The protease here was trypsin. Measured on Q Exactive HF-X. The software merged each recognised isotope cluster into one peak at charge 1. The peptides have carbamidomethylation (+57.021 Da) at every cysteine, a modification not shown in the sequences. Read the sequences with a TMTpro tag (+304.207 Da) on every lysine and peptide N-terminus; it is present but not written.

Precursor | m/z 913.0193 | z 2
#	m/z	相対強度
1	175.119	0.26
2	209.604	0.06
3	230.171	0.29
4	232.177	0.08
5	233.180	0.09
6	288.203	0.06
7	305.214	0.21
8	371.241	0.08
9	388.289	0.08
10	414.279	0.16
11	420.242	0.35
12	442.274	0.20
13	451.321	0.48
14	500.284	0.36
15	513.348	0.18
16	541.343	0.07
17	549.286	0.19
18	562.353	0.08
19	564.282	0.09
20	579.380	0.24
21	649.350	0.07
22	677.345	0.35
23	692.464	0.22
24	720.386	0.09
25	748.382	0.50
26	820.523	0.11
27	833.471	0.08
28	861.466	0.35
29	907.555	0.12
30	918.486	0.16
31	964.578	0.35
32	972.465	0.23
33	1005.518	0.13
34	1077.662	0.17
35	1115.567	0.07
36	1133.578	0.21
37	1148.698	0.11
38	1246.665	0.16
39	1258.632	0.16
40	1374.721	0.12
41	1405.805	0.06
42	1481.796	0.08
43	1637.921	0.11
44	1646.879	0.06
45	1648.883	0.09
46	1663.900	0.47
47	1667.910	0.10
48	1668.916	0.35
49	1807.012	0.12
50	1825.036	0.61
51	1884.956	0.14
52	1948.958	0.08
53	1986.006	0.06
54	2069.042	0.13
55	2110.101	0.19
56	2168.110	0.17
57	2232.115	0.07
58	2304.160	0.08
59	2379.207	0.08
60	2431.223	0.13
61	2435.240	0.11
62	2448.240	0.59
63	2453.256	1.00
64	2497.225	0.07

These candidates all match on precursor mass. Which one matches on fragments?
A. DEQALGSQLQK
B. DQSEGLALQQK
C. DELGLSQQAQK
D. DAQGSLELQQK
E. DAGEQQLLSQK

DEQALGSQLQK, labeled A. b and y ions matched to peaks: 19 for A, 8 for B, 7 for C, 8 for D and 8 for E.

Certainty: very strong
Peak annotations:
305.214,cleaved tag
420.242,b1
451.321,y1
549.286,b2
562.353,y2-NH3
579.380,y2
649.350,a3
677.345,b3
692.464,y3
720.386,a4
748.382,b4
820.523,y4
833.471,a5
861.466,b5
907.555,y5
918.486,b6
964.578,y6
1005.518,b7
1077.662,y7
1115.567,b8-H2O
1133.578,b8
1148.698,y8
1246.665,b9
1374.721,b10
1405.805,y10
1825.036,parent